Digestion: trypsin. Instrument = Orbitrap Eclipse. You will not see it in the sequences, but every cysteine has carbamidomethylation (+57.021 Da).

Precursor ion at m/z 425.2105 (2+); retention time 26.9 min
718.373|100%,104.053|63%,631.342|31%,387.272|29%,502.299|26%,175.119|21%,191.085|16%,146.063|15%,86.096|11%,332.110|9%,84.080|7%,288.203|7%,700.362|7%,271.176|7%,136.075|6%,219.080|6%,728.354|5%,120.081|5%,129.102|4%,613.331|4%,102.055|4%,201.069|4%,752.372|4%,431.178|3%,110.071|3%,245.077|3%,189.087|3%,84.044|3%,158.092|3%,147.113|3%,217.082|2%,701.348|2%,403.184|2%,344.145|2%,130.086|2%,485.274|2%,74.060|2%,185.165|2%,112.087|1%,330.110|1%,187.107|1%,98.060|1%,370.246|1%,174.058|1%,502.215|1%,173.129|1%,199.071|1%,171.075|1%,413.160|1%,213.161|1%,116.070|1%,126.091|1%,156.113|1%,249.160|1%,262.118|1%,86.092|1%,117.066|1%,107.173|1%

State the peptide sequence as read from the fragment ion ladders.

The 2+ precursor at m/z 425.2105 corresponds to a neutral mass of 848.406 Da.

y ladder, starting at 19.018 for water plus a proton, read from the C-terminus:
y1 175.119: +156.101 = R
y2 288.203: +113.084 = L/I
y3 387.272: +99.069 = V
y4 502.299: +115.027 = D
y5 631.342: +129.043 = E
y6 718.373: +87.031 = S
Gap from the last y ion to MH+: 131.04 = M

We match the spectrum to MSEDVLR, calculated mass 848.406 Da. The masses do not tell L from I, so that choice is not read from the ladders.

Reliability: 99%
Labelled peaks:
84.044  E-H2O immonium
86.096  L/I immonium
102.055  E immonium
104.053  M immonium
112.087  R-NH3 immonium
158.092  y1-NH3
175.119  y1
185.165  internal-VL-CO
189.087  internal-SE-CO
191.085  a2
199.071  internal-SE-H2O
201.069  b2-H2O
213.161  internal-VL
217.082  internal-SE
219.080  b2
245.077  internal-ED
271.176  y2-NH3
288.203  y2
330.110  b3-H2O
332.110  internal-SED
344.145  internal-EDV
370.246  y3-NH3
387.272  y3
431.178  internal-SEDV
485.274  y4-NH3
502.299  y4
613.331  y5-H2O
631.342  y5
700.362  y6-H2O
701.348  y6-NH3
718.373  y6